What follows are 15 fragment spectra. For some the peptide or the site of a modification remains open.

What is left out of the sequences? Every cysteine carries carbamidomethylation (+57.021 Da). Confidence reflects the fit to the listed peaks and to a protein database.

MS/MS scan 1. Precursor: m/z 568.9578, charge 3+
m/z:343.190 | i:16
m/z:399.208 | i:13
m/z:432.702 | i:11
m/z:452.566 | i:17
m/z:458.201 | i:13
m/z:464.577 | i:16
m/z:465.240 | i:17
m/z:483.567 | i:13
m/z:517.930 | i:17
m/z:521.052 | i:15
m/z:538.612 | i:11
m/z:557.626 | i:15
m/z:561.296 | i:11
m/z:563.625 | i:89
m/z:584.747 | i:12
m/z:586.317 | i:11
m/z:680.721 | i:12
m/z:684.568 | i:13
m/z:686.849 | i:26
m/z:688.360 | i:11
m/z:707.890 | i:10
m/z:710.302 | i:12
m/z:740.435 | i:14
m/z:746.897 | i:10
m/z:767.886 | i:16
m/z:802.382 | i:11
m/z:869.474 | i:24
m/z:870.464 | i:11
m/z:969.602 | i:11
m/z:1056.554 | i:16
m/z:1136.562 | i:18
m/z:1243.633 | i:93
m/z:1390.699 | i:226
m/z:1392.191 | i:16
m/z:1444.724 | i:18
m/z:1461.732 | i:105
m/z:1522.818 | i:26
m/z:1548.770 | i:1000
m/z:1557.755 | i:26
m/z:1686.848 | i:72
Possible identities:
  GVSAFSTWEK[hydroxyisobutyryl]ELHK (outside chance, 25%)
  GVSAFSTWEKELHK[hydroxyisobutyryl] (outside chance, 15%)
The fragments leave the site open.
Precursor neutral mass: 1703.852 Da
Matched peaks for the first candidate: 686.849 (y10-H2O(2+)), 740.435 (y5), 869.474 (y6), 1243.633 (y9), 1390.699 (y10), 1444.724 (y11-NH3), 1461.732 (y11), 1548.770 (y12)

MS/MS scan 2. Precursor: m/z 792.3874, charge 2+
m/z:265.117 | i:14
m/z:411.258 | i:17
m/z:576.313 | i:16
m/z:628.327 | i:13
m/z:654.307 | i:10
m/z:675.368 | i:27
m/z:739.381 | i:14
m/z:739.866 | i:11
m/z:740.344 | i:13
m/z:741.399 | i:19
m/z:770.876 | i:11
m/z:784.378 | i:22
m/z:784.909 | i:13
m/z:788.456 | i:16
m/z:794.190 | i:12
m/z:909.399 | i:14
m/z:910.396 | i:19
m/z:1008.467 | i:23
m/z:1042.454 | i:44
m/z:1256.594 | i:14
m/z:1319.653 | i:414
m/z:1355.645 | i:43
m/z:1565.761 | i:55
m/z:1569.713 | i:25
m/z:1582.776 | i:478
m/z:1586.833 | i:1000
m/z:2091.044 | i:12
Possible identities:
  YTPK[hydroxyisobutyryl]VLEEM[Oxidation]ESR (outside chance, 35%)
Precursor neutral mass: 1582.760 Da
Matched peaks: 265.117 (b2), 411.258 (internal-PK[hydroxyisobutyryl]V), 675.368 (b5), 788.456 (b6), 909.399 (y7), 1008.467 (y8), 1319.653 (y10)

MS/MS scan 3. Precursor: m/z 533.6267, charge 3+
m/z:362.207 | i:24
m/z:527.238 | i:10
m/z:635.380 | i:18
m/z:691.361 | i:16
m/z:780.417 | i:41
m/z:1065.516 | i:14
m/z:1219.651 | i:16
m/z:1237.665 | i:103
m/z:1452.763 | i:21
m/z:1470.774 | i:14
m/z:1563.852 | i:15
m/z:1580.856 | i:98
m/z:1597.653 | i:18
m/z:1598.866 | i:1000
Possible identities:
  FK[hydroxyisobutyryl]DTIKPVNWHK (uncertain, 40%)
Precursor neutral mass: 1597.858 Da
Matched peaks: 362.207 (b2), 691.361 (b5), 780.417 (y6), 1219.651 (y10-H2O), 1237.665 (y10), 1452.763 (b11), 1598.866 (precursor)

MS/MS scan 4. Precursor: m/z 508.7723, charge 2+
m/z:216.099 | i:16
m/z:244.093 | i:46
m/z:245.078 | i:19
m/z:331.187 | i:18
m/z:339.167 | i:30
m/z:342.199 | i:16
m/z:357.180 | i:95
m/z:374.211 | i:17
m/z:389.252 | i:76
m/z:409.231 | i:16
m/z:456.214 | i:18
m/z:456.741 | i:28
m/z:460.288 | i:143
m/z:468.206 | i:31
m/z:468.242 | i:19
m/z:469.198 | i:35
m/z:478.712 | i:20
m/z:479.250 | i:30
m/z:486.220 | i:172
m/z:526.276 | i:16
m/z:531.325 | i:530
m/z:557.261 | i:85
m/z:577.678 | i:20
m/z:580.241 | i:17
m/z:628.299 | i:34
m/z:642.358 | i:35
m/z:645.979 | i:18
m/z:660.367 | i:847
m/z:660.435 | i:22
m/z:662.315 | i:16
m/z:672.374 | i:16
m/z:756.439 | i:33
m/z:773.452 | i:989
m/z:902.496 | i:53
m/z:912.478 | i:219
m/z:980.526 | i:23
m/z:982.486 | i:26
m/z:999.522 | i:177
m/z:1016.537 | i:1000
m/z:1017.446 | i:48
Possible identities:
  NELEAAK[hydroxyisobutyryl]R (probable, 90%)
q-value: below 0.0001
Precursor neutral mass: 1015.530 Da
Matched peaks: 216.099 (a2), 244.093 (b2), 339.167 (b3-H2O), 357.180 (b3), 389.252 (y2), 460.288 (y3), 468.206 (b4-H2O), 469.198 (b4-NH3), 486.220 (b4), 531.325 (y4), 557.261 (b5), 628.299 (b6), 642.358 (y5-H2O), 660.367 (y5), 773.452 (y6), 902.496 (y7), 1016.537 (precursor)

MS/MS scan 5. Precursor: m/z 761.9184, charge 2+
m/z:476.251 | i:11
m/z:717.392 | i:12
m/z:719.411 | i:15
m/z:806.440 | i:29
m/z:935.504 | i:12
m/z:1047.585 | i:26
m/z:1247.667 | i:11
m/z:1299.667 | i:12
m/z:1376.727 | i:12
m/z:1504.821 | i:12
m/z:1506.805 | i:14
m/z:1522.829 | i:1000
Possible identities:
  KFAELQSPNK[hydroxyisobutyryl]FK (outside chance, 35%)
Precursor neutral mass: 1521.822 Da
Matched peaks: 476.251 (b4), 717.392 (b6), 719.411 (y5), 806.440 (y6), 1047.585 (y8), 1247.667 (y10), 1376.727 (b11), 1522.829 (precursor)

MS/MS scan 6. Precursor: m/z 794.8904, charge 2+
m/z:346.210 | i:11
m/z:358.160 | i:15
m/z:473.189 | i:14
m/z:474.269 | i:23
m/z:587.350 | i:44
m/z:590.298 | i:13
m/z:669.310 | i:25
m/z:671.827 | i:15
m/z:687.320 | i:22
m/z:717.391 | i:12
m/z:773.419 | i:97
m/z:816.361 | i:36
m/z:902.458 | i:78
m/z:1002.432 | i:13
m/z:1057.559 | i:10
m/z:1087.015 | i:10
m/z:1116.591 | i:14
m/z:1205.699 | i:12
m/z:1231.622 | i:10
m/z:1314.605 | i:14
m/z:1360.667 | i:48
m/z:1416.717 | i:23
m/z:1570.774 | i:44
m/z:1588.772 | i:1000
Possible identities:
  DLEDK[hydroxyisobutyryl]EGEIQAGAK (probable, 90%)
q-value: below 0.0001
Taxon: Mus musculus
Precursor neutral mass: 1587.766 Da
Matched peaks: 346.210 (y4), 358.160 (b3), 473.189 (b4), 474.269 (y5), 587.350 (y6), 669.310 (b5-H2O), 671.827 (y12-H2O(2+)), 687.320 (b5), 773.419 (y8), 816.361 (b6), 902.458 (y9), 1002.432 (b8), 1116.591 (y10), 1231.622 (y11), 1314.605 (b11), 1360.667 (y12), 1588.772 (precursor)

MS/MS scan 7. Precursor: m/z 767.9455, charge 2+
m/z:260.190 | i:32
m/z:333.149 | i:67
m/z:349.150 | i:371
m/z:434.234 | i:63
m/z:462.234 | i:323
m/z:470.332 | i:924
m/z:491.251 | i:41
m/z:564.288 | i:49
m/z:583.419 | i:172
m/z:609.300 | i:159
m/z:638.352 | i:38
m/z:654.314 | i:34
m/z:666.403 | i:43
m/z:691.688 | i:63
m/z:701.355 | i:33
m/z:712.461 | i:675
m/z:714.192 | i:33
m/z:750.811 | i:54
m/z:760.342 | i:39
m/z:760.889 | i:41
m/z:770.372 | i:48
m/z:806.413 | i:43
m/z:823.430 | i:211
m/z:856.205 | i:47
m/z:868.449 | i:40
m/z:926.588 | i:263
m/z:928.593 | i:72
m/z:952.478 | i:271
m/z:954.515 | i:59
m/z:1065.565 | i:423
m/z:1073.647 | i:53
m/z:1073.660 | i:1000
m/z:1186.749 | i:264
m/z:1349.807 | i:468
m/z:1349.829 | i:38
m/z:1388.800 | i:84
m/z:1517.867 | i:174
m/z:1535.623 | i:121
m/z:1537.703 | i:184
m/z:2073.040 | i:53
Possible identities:
  GQYIFK[hydroxyisobutyryl]EIPLLK (probable, 90%)
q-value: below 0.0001
Taxon: Mus musculus
Precursor neutral mass: 1533.876 Da
Matched peaks: 349.150 (b3), 462.234 (b4), 470.332 (y4), 491.251 (internal-FK[hydroxyisobutyryl]E), 583.419 (y5), 609.300 (b5), 638.352 (b10(2+)), 666.403 (y10-H2O(2+)), 712.461 (y6), 806.413 (b6-NH3), 823.430 (b6), 926.588 (y7), 952.478 (b7), 1065.565 (b8), 1073.660 (y8), 1186.749 (y9), 1349.807 (y10), 1388.800 (b11)

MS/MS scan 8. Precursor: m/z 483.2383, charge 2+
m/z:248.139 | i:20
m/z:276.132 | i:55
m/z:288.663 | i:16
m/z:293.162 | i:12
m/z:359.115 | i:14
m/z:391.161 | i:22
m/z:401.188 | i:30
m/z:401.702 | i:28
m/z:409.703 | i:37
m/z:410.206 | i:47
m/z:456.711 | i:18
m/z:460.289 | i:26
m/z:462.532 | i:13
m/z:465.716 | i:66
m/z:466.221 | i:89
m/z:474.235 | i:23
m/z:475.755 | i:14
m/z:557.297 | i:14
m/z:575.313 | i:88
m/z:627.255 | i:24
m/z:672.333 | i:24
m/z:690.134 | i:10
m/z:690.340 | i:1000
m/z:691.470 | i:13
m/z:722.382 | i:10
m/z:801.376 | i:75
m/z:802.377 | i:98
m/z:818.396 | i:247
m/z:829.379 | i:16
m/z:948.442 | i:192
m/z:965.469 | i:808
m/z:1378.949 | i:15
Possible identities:
  FQDDK[hydroxyisobutyryl]AR (probable, 85%)
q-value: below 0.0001
Taxon: Mus musculus
Precursor neutral mass: 964.462 Da
Matched peaks: 248.139 (a2), 276.132 (b2), 391.161 (b3), 401.188 (y6-NH3(2+)), 409.703 (y6(2+)), 460.289 (y3), 474.235 (precursor-H2O(2+)), 557.297 (y4-H2O), 575.313 (y4), 672.333 (y5-H2O), 690.340 (y5), 801.376 (y6-NH3), 818.396 (y6), 965.469 (precursor)

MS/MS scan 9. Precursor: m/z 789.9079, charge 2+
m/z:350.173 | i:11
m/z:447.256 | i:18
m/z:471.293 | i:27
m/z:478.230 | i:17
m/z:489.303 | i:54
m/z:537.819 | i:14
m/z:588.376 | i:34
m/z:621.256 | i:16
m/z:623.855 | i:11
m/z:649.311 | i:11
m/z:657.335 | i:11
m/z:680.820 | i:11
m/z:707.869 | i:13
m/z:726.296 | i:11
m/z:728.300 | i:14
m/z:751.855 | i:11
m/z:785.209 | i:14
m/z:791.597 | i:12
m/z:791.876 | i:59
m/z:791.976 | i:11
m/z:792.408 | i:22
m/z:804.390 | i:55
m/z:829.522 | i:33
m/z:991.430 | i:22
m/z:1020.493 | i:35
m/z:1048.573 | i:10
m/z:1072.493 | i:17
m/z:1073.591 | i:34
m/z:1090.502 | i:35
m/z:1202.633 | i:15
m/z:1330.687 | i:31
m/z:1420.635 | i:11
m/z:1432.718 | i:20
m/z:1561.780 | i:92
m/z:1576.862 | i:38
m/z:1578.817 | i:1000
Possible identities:
  FTQEDEQLVQK[hydroxyisobutyryl]K (probable, 85%)
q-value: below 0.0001
Taxon: Mus musculus
Precursor neutral mass: 1577.801 Da
Matched peaks: 471.293 (y3-H2O), 489.303 (y3), 588.376 (y4), 621.256 (b5), 657.335 (y10-NH3(2+)), 707.869 (y11-NH3(2+)), 829.522 (y6), 991.430 (b8), 1072.493 (b9-H2O), 1073.591 (y8), 1090.502 (b9), 1202.633 (y9), 1330.687 (y10), 1432.718 (b11), 1578.817 (precursor)

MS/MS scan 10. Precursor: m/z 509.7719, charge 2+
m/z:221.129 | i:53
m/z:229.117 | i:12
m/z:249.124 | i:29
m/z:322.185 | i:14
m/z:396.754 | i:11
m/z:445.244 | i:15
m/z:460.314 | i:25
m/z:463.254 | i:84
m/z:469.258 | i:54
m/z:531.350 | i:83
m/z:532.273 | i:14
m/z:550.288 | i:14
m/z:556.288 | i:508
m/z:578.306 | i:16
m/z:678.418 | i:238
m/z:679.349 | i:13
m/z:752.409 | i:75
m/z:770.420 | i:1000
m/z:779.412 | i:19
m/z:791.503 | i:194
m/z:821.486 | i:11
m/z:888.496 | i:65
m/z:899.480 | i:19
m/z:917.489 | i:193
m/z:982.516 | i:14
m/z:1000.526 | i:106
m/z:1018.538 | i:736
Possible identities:
  TFK[hydroxyisobutyryl]SFFR (probable, 90%)
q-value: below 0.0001
Taxon: Mus musculus
Precursor neutral mass: 1017.529 Da
Matched peaks: 221.129 (a2), 249.124 (b2), 322.185 (y2), 445.244 (b3-H2O), 463.254 (b3), 469.258 (y3), 532.273 (b4-H2O), 550.288 (b4), 556.288 (y4), 679.349 (b5-H2O), 752.409 (y5-H2O), 770.420 (y5), 899.480 (y6-H2O), 917.489 (y6), 1018.538 (precursor)

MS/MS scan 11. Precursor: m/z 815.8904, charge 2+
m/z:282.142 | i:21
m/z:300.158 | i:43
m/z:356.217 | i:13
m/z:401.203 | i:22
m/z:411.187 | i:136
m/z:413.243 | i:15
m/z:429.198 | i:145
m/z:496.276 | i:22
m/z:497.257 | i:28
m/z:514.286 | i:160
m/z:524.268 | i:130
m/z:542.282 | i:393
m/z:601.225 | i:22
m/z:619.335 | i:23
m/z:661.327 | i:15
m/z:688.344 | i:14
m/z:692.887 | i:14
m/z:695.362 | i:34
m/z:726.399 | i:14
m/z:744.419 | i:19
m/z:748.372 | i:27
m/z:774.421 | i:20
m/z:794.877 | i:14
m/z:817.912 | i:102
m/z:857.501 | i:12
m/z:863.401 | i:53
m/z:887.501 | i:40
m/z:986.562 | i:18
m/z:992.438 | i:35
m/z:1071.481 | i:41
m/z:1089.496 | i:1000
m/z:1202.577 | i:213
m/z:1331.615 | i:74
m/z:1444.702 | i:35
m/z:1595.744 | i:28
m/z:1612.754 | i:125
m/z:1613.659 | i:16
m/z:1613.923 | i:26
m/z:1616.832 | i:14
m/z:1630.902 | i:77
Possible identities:
  EGLELPEDEEEK[hydroxyisobutyryl]K (probable, 85%)
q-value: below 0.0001
Precursor neutral mass: 1629.766 Da
Matched peaks: 282.142 (b3-H2O), 300.158 (b3), 356.217 (internal-LEL), 401.203 (a4), 411.187 (b4-H2O), 413.243 (internal-GLEL), 429.198 (b4), 514.286 (a5), 524.268 (b5-H2O), 542.282 (b5), 619.335 (y4), 748.372 (y5), 863.401 (y6), 992.438 (y7), 1071.481 (y8-H2O), 1089.496 (y8), 1202.577 (y9), 1331.615 (y10), 1444.702 (y11)

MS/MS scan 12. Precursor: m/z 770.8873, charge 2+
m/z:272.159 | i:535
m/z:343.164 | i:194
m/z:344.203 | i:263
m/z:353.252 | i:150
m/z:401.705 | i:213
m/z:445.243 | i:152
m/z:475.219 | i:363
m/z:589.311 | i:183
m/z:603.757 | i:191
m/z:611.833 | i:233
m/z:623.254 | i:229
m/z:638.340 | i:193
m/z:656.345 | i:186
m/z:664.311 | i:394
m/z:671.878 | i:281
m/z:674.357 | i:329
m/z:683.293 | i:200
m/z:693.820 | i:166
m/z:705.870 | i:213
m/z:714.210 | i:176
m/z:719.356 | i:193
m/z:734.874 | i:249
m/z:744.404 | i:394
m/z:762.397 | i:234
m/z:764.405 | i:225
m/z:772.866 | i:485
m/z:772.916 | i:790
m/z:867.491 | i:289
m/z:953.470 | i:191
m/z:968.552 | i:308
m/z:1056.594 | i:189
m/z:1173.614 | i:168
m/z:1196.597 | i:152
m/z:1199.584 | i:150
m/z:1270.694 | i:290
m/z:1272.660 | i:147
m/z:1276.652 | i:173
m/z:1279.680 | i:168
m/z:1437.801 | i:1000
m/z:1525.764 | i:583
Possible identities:
  MK[hydroxyisobutyryl]ELGVSTNANYK (outside chance, 15%)
  MKELGVSTNANYK[hydroxyisobutyryl] (outside chance, 10%)
The fragments leave the site open.
Precursor neutral mass: 1539.760 Da
Matched peaks for the first candidate: 475.219 (b3), 744.404 (b6), 953.470 (y9)

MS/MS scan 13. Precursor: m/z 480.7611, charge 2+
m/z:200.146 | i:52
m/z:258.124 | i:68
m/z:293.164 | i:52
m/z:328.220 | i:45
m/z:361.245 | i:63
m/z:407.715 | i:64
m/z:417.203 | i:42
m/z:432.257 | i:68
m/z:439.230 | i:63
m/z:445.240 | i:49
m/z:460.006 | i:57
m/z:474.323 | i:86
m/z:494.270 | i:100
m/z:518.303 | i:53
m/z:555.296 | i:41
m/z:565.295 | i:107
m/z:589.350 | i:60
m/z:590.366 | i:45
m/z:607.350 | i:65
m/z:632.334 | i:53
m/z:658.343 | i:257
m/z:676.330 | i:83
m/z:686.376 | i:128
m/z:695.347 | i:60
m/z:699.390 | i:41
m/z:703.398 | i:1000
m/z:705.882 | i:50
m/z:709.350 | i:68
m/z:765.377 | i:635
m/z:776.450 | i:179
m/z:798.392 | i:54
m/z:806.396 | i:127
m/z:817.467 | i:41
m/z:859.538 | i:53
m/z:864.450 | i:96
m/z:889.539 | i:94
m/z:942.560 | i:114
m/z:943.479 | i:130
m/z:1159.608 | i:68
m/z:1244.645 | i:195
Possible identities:
  AWNDIK[hydroxyisobutyryl]K (favoured, 80%)
  AWNDIKK[hydroxyisobutyryl] (outside chance, 10%)
The fragments leave the site open.
Taxon: Mus musculus
Precursor neutral mass: 959.508 Da
Matched peaks for the first candidate: 258.124 (b2), 361.245 (y2), 407.715 (b6(2+)), 445.240 (y6(2+)), 474.323 (y3), 589.350 (y4), 686.376 (y5-NH3), 703.398 (y5)

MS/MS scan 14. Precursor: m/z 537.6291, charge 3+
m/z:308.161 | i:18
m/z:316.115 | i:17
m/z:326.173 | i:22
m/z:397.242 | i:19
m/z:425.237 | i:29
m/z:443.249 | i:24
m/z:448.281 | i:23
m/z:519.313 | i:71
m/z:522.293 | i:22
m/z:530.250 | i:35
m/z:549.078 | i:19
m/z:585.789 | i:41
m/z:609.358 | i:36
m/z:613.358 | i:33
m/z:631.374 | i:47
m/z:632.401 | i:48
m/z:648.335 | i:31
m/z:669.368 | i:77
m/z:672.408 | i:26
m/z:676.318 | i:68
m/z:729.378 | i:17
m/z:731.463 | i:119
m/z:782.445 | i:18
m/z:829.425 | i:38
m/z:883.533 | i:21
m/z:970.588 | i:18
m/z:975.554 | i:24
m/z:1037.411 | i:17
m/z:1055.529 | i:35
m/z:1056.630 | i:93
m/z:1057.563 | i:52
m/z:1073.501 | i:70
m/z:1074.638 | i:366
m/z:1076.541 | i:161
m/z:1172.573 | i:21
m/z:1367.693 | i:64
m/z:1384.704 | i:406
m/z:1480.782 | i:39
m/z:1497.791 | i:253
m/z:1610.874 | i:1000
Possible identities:
  ILK[hydroxyisobutyryl]DGDTLSQHGIK (favoured, 80%)
Precursor neutral mass: 1609.865 Da
Matched peaks: 443.249 (internal-LK[hydroxyisobutyryl]D), 585.789 (y11(2+)), 613.358 (b5), 669.368 (y6), 782.445 (y7), 829.425 (b7), 1055.529 (y10), 1367.693 (y12-NH3), 1384.704 (y12), 1480.782 (y13-NH3), 1497.791 (y13), 1610.874 (precursor)

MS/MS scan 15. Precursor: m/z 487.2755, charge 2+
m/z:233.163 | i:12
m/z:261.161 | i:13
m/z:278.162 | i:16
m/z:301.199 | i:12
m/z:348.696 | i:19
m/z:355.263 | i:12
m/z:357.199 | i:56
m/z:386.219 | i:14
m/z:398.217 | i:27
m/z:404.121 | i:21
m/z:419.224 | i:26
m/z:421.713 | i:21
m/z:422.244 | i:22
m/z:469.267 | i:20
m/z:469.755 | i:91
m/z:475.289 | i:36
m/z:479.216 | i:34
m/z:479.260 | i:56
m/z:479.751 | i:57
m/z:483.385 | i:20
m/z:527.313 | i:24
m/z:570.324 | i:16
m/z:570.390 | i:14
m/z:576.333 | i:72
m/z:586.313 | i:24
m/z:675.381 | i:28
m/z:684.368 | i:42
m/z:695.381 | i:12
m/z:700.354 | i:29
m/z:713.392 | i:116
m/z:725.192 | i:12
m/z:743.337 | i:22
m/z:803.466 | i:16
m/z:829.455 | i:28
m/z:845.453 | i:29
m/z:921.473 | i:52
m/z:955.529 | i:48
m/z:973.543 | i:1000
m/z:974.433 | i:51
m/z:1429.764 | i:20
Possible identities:
  FLHTK[hydroxyisobutyryl]NK (favoured, 70%)
  FLHTKNK[hydroxyisobutyryl] (outside chance, 15%)
The fragments leave the site open.
Taxon: Mus musculus
Precursor neutral mass: 972.536 Da
Matched peaks for the first candidate: 233.163 (a2), 261.161 (b2), 348.696 (b5-NH3(2+)), 357.199 (b5(2+)), 398.217 (b3), 475.289 (y3), 576.333 (y4), 695.381 (b5-H2O), 713.392 (b5), 973.543 (precursor)

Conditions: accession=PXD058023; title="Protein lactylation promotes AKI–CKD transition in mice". Sample source (organism): Mus musculus. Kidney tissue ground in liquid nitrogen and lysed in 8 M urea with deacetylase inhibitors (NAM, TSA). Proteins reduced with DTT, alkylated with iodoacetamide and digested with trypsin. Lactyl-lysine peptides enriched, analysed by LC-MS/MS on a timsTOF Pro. Digestion of the proteins employed trypsin. Instrument of acquisition: timsTOF Pro. Charge deconvolution was applied to those fragments whose charge was readable.